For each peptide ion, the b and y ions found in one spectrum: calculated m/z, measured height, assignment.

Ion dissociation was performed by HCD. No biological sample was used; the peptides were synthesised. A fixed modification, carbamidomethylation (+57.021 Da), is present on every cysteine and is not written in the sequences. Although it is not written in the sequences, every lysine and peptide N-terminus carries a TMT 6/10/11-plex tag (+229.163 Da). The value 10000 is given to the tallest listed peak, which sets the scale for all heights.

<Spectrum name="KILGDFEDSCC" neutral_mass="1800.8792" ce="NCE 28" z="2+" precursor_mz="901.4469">
<MZ>179.048 339.079 426.111 493.326 541.138 566.860 587.428 631.381 670.181 688.895 700.512 732.411 812.426 813.596 817.249 870.618 985.645 989.298 1102.382 1132.713 1261.756 1376.783 1463.815</MZ>
<rel>1700 3899 1100 6001 500 700 1100 2300 200 10000 800 2000 3301 900 700 200 1200 200 200 300 400 500 300</rel>
<ann>"y1" "y2" "y3" "b5 2+" "y4" "b6 2+" "b1" "b7 2+" "y5" "b8 2+" "b2" "b9 2+" "b10 2+" "b3" "y6" "b4" "b5" "y8" "y9" "b6" "b7" "b8" "b9"</ann>
</Spectrum>

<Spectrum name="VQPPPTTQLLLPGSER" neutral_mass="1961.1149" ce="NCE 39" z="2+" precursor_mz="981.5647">
<MZ>175.119 329.239 391.194 457.297 545.268 554.350 658.352 704.893 753.420 771.436 849.503 884.520 950.551 1012.579 1078.609 1113.626 1304.778 1311.727 1408.779 1417.862 1505.832 1633.891</MZ>
<rel>1300 7798 200 10000 3201 800 700 2300 900 700 400 700 300 400 300 400 300 1400 2300 200 5098 400</rel>
<ann>"y1" "b1" "y3" "b2" "y5" "b3" "y6" "y13 2+" "y14 2+" "y7" "b6" "y8" "b7" "y9" "b8" "y10" "b10" "y12" "y13" "b11" "y14" "y15"</ann>
</Spectrum>

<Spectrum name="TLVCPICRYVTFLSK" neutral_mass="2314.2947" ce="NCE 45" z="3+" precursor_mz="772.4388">
<MZ>331.218 376.276 444.302 463.308 543.370 576.392 615.338 703.401 723.460 800.454 824.508 913.538 923.576 1073.568 1086.640</MZ>
<rel>8823 7646 10000 6470 8823 3530 588 8823 2354 588 2942 2354 1177 588 1177</rel>
<ann>"b1" "y1" "b2" "y2" "b3" "y3" "b8 2+" "b4" "y4" "b5" "y5" "b6" "y6" "b7" "y7"</ann>
</Spectrum>

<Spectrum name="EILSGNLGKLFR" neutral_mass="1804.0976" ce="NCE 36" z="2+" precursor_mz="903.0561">
<MZ>175.119 359.213 472.297 585.381 672.413 685.924 723.953 742.466 816.000 843.477 849.551 956.561 1133.699 1220.731 1333.815 1370.841 1446.899 1630.993</MZ>
<rel>4546 10000 6362 3635 1818 1818 1818 1818 909 1818 1818 909 2727 7271 5454 909 2727 1818</rel>
<ann>"y1" "b1" "b2" "b3" "b4" "b9 2+" "y11 2+" "b10 2+" "b11 2+" "b6" "y5" "b7" "y8" "y9" "y10" "b9" "y11" "b11"</ann>
</Spectrum>